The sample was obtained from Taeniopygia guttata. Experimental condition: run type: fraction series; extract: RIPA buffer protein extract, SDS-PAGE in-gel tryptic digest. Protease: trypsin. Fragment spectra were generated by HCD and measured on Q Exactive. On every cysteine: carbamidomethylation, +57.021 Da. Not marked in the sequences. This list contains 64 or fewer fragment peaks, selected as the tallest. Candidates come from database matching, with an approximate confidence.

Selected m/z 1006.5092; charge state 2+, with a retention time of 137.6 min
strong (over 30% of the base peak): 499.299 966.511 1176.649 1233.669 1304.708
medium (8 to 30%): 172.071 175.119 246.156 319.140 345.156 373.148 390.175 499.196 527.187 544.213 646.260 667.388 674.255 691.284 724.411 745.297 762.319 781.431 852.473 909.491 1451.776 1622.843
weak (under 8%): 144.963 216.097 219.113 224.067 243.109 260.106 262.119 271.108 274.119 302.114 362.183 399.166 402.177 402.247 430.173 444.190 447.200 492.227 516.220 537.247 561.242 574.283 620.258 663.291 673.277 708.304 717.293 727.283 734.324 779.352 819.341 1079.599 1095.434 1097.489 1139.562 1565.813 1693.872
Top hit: GNFAGNFAGPLGGAGGPAPGVAR 0.99
Modifications: none | Elemental formula: C89H134N28O26 | Mass error: +0.7 ppm | Cleavages seen: 19 of 22 | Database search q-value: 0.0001 | Precursor neutral mass: 2011.004 Da | Residues whose order the peaks leave open: G1-N2, P17-A18, G20-V21
Assignments: 172.071 -> b2, 175.119 -> y1, 219.113 -> FA internal, 243.109 -> AGN internal, 246.156 -> y2, 262.119 -> NF internal, 302.114 -> b3-NH3, 319.140 -> b3, 362.183 -> a4, 373.148 -> b4-NH3, 390.175 -> b4, 402.247 -> y4, 430.173 -> b5-NH3, 447.200 -> b5, 499.299 -> y5, 544.213 -> b6-NH3, 561.242 -> b6, 667.388 -> y7, 691.284 -> b7-NH3, 708.304 -> b7, 724.411 -> y8, 762.319 -> b8-NH3, 779.352 -> b8, 781.431 -> y9, 819.341 -> b9-NH3, 852.473 -> y10, 909.491 -> y11, 966.511 -> y12, 1079.599 -> y13, 1176.649 -> y14, 1233.669 -> y15, 1304.708 -> y16, 1451.776 -> y17, 1565.813 -> y18, 1622.843 -> y19, 1693.872 -> y20